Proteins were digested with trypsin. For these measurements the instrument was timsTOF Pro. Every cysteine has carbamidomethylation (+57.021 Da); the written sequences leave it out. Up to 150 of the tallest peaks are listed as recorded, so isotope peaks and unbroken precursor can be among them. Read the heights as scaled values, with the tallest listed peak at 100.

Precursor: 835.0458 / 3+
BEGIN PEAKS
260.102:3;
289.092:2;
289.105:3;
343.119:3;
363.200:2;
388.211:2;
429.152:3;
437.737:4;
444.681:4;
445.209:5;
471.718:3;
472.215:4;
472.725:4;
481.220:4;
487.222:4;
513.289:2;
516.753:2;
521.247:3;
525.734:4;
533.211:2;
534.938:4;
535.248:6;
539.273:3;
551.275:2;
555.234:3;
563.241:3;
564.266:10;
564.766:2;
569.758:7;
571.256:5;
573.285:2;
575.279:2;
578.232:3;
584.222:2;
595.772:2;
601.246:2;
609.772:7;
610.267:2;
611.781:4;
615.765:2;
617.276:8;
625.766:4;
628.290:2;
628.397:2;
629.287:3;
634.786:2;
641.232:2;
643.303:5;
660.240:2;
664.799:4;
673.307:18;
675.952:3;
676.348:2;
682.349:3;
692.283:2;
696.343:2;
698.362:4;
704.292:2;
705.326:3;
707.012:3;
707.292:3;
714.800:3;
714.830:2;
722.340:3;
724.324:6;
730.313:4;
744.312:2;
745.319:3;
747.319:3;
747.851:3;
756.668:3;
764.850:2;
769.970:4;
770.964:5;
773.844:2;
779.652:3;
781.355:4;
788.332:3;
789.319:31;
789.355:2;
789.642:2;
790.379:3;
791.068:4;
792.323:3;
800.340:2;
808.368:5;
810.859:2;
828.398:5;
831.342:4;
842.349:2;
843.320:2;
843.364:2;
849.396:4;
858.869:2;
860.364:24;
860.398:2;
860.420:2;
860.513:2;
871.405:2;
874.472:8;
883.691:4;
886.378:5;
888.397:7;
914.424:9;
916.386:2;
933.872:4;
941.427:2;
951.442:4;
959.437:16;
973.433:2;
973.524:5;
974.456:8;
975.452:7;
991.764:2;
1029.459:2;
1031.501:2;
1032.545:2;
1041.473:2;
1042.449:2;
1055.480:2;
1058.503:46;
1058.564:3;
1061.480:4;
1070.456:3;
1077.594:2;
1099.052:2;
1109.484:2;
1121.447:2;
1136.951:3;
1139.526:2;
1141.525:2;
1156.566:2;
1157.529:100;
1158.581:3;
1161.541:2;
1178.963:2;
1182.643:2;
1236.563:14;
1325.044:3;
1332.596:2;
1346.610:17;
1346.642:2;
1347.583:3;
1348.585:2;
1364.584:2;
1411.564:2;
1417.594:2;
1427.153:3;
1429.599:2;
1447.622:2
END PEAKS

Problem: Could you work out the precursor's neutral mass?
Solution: 2502.116 Da, which is the difference m/z − 1.00728 multiplied by 3.

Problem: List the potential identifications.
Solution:
1) VYIHCNTAVCQPSLANNCEPR	confident, 99%

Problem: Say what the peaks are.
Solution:
487.222: y8^2+
513.289: b4
521.247: b9-17^2+
601.246: b10-17^2+
609.772: b10^2+
634.786: y11-17^2+
643.303: y11^2+
664.799: b11-18^2+
673.307: b5
714.800: y12-17^2+
789.319: y6
808.368: y14^2+
842.349: y7-18
849.396: b15-17^2+
860.364: y7
860.398: a7
888.397: b7
941.427: b8-18
959.437: b8
973.433: y8
1041.473: b9-17
1042.449: y9-18
1058.503: b9
1139.526: y10-18
1157.529: y10
1346.610: b11